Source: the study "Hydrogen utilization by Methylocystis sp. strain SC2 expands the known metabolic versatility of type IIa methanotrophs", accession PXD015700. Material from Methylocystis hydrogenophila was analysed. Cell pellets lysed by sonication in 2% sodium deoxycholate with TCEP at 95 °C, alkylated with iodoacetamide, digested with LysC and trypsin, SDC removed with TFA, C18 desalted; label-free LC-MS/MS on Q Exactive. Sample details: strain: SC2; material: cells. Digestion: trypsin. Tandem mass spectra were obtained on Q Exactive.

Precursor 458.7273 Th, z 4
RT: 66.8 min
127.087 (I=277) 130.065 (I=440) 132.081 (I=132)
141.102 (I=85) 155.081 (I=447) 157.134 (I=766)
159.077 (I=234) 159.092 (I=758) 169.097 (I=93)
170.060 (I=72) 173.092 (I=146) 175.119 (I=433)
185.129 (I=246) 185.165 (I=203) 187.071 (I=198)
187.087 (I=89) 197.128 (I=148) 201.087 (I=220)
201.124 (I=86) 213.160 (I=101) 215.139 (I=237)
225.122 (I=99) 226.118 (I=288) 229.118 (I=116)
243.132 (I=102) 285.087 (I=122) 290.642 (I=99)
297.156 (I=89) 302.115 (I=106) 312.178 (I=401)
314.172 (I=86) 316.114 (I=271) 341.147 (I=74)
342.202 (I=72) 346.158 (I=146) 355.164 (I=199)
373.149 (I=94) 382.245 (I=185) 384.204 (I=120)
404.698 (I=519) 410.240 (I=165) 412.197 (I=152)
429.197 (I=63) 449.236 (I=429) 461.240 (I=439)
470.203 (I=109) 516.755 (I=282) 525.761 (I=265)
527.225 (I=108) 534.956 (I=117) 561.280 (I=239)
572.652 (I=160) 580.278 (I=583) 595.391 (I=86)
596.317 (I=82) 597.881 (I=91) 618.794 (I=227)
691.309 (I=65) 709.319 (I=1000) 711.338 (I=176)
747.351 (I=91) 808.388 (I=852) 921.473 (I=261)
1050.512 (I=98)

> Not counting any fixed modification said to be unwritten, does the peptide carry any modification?
None to report.

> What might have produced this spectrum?
ALGPAWDAEIVEMHHR
Estimated confidence: 0.99

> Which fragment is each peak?
709.32 y5
808.39 y6
157.13 a2
159.09 immonium W
580.28 y4
404.70 y6 2+
155.08 int(GP)
461.24 y7 2+
175.12 y1
449.24 y3
312.18 y2
226.12 int(GPA)
516.76 y8-H2O 2+
127.09 int(GP-CO)
316.11 int(DAE)
525.76 y8 2+
921.47 y7
185.13 b2
561.28 y9 2+
215.14 int(EI-CO)
159.08 int(DA-CO)
618.79 y10 2+
201.09 int(AE)
185.17 int(IV-CO)
355.16 y5 2+
187.07 int(DA)
382.25 a5
410.24 b5
412.20 int(GPAW)
173.09 int(AE-CO)
346.16 y5-H2O 2+
229.12 int(VE)
470.20 int(PAWD)
302.12 int(WD)
243.13 int(EI)
213.16 int(IV)
225.12 y3 2+
290.64 y4 2+
1050.51 y8
373.15 int(AWD)
169.10 int(PA)
747.35 y12 2+
314.17 int(AEI)
201.12 int(VE-CO)
141.10 int(PA-CO)
596.32 b6
342.20 int(EIV)
691.31 y5-H2O
429.20 int(DAEI)

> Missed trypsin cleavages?
No.

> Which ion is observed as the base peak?
The m/z 709.319 peak is y5, meaning the last 5 residues (EMHHR), charge 1+.

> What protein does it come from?
4-hydroxy-tetrahydrodipicolinate reductase (dapB, A0ABX6EC83, Methylocystis rosea), residues 141 to 156.